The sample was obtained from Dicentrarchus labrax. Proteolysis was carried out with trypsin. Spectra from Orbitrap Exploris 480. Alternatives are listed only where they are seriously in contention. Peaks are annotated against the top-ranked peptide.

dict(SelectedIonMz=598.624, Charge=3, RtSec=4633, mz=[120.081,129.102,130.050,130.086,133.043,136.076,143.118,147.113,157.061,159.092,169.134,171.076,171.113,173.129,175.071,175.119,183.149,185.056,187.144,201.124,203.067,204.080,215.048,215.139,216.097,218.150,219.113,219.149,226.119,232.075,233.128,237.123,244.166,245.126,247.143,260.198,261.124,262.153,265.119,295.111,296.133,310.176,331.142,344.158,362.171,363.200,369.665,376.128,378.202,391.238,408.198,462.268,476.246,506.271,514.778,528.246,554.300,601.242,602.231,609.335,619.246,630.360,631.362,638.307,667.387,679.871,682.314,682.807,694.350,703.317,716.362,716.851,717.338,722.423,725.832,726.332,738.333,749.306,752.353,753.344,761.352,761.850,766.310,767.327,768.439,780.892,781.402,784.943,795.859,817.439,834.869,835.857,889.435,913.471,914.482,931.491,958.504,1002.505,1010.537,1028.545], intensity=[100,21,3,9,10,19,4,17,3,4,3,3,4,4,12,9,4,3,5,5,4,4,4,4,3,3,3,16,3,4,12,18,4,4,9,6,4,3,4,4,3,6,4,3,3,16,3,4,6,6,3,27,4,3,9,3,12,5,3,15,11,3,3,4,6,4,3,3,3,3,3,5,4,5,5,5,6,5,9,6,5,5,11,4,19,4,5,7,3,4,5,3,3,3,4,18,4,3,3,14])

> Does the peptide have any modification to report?
Modified: yes (carbamidomethylation on C5).

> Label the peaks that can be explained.
147.113	y(1) +K
260.198	y(2) +L
391.238	y(3) +M
554.300	y(4) +Y
667.387	y(5) +I
768.439	y(6) +T
931.491	y(7) +Y
1028.545	y(8) +P
514.778	y(8) 2+
619.246	b(5)
766.310	b(6) +F
129.102	y(1)-H2O
130.086	y(1)-NH3
913.471	y(7)-H2O
914.482	y(7)-NH3
1010.537	y(8)-H2O
506.271	y(8)-NH3 2+
226.119	b(2)-H2O
171.076	b(3)-NH3 2+
601.242	b(5)-H2O
602.231	b(5)-NH3
749.306	b(6)-NH3
344.158	int. PYT-H2O
362.171	int. PYT
376.128	int. NTC(cam)
378.202	int. YTI
408.198	int. IYM
120.081	F immonium
133.043	C(cam) immonium
136.076	Y immonium

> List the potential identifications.
DKNTC(cam)FPYTIYMLK
Conf.: near certain, 99%

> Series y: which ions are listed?
y1, y2, y3, y4, y5, y6, y7 and y8.